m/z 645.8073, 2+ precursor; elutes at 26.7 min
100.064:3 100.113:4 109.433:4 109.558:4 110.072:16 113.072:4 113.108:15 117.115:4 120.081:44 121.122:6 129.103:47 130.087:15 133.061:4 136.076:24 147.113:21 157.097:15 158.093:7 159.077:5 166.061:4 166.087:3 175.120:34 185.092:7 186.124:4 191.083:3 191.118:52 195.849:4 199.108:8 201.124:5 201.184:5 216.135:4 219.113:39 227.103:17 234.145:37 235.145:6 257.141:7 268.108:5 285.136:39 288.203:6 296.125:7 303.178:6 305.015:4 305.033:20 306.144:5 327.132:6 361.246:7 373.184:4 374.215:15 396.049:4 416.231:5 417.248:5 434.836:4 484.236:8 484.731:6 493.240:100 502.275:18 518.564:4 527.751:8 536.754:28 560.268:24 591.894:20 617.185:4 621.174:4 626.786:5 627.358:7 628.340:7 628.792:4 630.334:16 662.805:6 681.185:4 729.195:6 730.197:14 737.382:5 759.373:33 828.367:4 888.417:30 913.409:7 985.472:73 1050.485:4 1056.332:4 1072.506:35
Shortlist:
* AFSPEEQQAQR (very strong)
Elemental formula: C54H83N17O20 | Calculated monoisotopic mass: 1289.6000 Da | Error: +0.0 ppm | Intensity explained: 54% | Protein match: Cell surface hyaluronidase CEMIP2 (CEMIP2, Q9UHN6) | Taxon: Homo sapiens | Order not shown by the fragments: A1-F2
Fragment annotation:
  493.24 y8^2
  985.47 y8
  191.12 a2
  120.08 Imm-F
  219.11 b2
  1072.51 y9
  175.12 y1
  759.37 y6
  888.42 y7
  536.75 y9^2
  502.28 y4
  227.10 int(PE)
  630.33 y5
  374.22 y3
  157.10 int(SP-CO)
  527.75 y9-H2O^2
  484.24 y8-H2O^2
  199.11 int(PE-CO)
  185.09 int(SP)
  158.09 y1-NH3
  303.18 y2
  484.73 y8-NH3^2
  306.14 b3

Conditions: Sample from Homo sapiens. Experimental condition: material: kidney tissue; method: LC-MS/MS, Q Exactive HF. Peptides were fragmented with HCD.